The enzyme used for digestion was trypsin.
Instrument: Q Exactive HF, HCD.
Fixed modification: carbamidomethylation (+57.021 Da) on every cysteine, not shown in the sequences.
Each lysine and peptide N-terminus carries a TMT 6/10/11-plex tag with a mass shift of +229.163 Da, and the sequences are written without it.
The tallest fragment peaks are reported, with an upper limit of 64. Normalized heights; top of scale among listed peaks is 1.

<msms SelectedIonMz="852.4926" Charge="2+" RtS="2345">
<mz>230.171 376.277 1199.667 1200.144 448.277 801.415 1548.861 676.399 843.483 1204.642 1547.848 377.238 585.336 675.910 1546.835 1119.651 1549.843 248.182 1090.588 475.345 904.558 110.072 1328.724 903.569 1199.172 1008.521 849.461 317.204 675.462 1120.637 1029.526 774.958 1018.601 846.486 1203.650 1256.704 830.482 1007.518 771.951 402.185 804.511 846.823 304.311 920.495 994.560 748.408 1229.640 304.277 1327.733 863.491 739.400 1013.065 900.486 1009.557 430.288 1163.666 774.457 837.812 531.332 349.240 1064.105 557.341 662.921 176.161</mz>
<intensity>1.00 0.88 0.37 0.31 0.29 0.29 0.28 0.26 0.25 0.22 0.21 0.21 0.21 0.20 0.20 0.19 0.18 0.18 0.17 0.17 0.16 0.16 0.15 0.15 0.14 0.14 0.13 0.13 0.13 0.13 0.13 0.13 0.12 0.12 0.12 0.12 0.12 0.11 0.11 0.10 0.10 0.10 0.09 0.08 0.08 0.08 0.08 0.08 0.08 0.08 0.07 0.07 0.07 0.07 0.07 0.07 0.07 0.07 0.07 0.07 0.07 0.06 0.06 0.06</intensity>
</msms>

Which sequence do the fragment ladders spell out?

Since the precursor at m/z 852.4926 has charge 2+, its neutral mass is 1702.971 Da.

From a start of water plus a proton (19.018), the y ions read from the C-terminal end:
y1 376.277: +357.259 = K(+229.16)
y2 475.345: +99.068 = V
y4 675.462: +200.117 = a gap, perhaps L/I + S, or T + V
y5 804.511: +129.049 = E
y6 903.569: +99.058 = V
y7 1018.601: +115.032 = possibly D
y8 1119.651: +101.050 = T
y9 1256.704: +137.053 = H
y10 1327.733: +71.029 = A
Step from the final y ion to the whole peptide (MH+): 376.24 = F with the terminal +229.16

Stepping through the b ions from the N-terminus, beginning from a proton (1.007):
b1 377.238: +376.231 = F with the terminal +229.16
b2 448.277: +71.039 = A
b3 585.336: +137.059 = H
b5 801.415: +216.079 = a gap, perhaps D + T, or E + S
b6 900.486: +99.071 = V
b7 1029.526: +129.040 = E
b9 1229.640: +200.114 = a gap, perhaps L/I + S, or T + V
b10 1328.724: +99.084 = V
From the final b ion to the whole peptide (MH+ minus water): 357.24 = K(+229.16)

So far the sequence reads FAHT{115.032}VE{200.114}VK, with masses in place of the unread parts.

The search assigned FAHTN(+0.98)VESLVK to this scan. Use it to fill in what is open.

- N(+0.98): calculated 115.027, observed 115.032
- SL: calculated 200.116, observed 200.114
Total: 1702.966 Da calculated, 1702.971 Da from the precursor.

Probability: 0.99
Ions assigned:
tag ion	230.171
y1	376.277
b2	448.277
b5	801.415
precursor-H2O(2+)	843.483
b1	377.238
b3	585.336
y8	1119.651
y2	475.345
imm. H	110.072
b10	1328.724
y6	903.569
y4	675.462
b7	1029.526
y7	1018.601
y9	1256.704
y5	804.511
b9	1229.640
y10	1327.733
b6	900.486
a1	349.240
a3	557.341